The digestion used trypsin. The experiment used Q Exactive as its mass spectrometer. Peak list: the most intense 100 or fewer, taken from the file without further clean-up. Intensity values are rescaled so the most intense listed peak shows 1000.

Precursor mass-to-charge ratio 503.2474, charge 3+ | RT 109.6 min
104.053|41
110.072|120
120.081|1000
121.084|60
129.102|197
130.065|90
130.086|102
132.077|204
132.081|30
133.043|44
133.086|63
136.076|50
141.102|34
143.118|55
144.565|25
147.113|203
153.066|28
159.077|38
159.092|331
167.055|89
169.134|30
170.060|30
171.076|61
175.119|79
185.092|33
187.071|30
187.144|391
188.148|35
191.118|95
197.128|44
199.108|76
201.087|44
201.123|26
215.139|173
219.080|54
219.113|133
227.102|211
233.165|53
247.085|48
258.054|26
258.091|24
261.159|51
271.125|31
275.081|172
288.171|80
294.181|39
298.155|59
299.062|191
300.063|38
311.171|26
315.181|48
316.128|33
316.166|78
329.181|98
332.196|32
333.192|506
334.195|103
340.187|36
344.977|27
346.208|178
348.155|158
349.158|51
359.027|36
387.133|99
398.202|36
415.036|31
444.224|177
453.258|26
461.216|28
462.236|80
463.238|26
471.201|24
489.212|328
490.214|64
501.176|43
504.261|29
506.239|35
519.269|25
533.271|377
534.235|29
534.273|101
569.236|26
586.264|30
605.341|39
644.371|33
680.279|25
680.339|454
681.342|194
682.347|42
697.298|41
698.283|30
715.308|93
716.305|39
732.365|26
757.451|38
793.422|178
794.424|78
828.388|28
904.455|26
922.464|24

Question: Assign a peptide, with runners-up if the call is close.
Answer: TLNC(cam)PELFAEWK 99%

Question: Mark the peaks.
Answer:
120.08	immonium F
121.08	immonium F isotope
129.10	y1-H2O+
130.09	y1-NH3+
133.04	immonium C(cam)
147.11	y1+
159.09	immonium W
187.14	a2+
188.15	a2+ isotope
191.12	internal-FA-CO
197.13	b2-H2O+
199.11	internal-PE-CO
201.09	internal-AE
215.14	b2+
219.11	internal-FA
227.10	internal-PE
233.17	internal-LF-CO
247.09	internal-NC(cam)-CO
258.09	internal-C(cam)P
261.16	internal-LF
275.08	internal-NC(cam)
311.17	b3-H2O+
315.18	y2-H2O+
316.13	internal-EW
316.17	y2-NH3+
329.18	b3+
332.20	internal-LFA
333.19	y2+
334.20	y2+ isotope
340.19	internal-PEL
348.16	internal-FAE
349.16	internal-FAE isotope
387.13	internal-C(cam)PE
444.22	y3-H2O+
461.22	a4+
462.24	y3+
463.24	y3+ isotope
471.20	b4-H2O+
489.21	b4+
490.21	b4+ isotope
501.18	internal-NC(cam)PE
533.27	y4+
534.24	internal-FAEW
534.27	y4+ isotope
569.24	b5-NH3+
586.26	b5+
680.34	y5+
681.34	y5+ isotope
682.35	y5+ 2nd isotope
697.30	b6-H2O+
698.28	b6-NH3+
715.31	b6+
716.31	b6+ isotope
793.42	y6+
794.42	y6+ isotope
828.39	b7+
904.46	y7-H2O+
922.46	y7+

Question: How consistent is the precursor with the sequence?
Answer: Using the theoretical m/z of 503.2465, one obtains an error of +1.8 ppm.

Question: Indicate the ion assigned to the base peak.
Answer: What appears at m/z 120.081 is immonium F, namely the immonium ion of phenylalanine.

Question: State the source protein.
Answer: Aspartate aminotransferase (A0A8C4DXH3), residues 295 to 306 (shared; other genes: 1).

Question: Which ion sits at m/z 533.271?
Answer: m/z 533.271: y4+, the last 4 residues (AEWK), charge 1+.